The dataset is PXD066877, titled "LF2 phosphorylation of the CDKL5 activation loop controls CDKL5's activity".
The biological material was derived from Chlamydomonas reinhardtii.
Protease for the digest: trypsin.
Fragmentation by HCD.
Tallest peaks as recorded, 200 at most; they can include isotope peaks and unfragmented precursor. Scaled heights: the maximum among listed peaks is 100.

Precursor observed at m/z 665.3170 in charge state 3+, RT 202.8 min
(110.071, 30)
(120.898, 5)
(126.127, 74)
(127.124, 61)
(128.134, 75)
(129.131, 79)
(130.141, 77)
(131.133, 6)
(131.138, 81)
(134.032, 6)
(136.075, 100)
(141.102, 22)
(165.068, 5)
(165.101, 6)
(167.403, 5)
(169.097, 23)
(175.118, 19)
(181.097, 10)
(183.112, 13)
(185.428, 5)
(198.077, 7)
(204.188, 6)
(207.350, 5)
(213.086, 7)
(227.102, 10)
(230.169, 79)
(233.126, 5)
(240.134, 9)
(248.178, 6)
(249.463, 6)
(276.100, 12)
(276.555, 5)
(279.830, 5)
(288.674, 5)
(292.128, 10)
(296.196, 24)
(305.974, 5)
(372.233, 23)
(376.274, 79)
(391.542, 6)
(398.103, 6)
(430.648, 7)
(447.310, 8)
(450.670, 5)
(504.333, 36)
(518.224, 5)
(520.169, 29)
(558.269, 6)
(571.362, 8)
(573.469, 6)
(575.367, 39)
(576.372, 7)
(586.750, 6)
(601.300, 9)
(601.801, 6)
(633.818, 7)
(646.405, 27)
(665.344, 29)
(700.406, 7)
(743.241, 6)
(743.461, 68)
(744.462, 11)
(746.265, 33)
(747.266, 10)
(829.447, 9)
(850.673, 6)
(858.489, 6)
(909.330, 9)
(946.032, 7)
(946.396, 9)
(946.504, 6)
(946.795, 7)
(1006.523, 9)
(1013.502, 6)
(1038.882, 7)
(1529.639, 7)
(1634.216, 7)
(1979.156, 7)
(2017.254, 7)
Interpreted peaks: y1 376.27, y2 504.33, y3 575.37, y4 646.41, y5 743.46, y5^2+ 372.23, y6 858.49, b2 276.10, b4 520.17, b6 746.27, b7 909.33, int. PA-28 141.10, int. PA 169.10, int. DP 213.09, int. PE 227.10, int. PAA 240.13, int. YQ 292.13, int. PEYQ 518.22, imm. Y 136.08, tag ion 230.17, tag reporter 126.13, tag reporter 127.12, tag reporter 128.13, tag reporter 129.13, tag reporter 130.14, tag reporter 131.13, tag reporter 131.14, y3 iso1 576.37, y5 iso1 744.46, b6 iso1 747.27
Ranking:
* M(+15.99)QEDPEYQVDPAAQK(+229.16) (prob. 99%)
Mods: oxidation on M1 and a TMT 6/10/11-plex tag on K15
Elemental formula: C82[13C]4H133N20[15N]O31S
Calculated mass: 1992.9302 Da
Mass error: -0.5 ppm
Share of listed intensity explained: 74%
Bond coverage: 10 of 14
Source protein: EML-like second beta-propeller domain-containing protein (CHLRE_06g303400v5, A0A2K3DR49)
Residues: 751-765
Species: Chlamydomonas reinhardtii
Measured neutral mass: 1992.929 Da
Order not fixed by the main ion series: M1-Q2, E3-D4, P5-E6, Q8-V9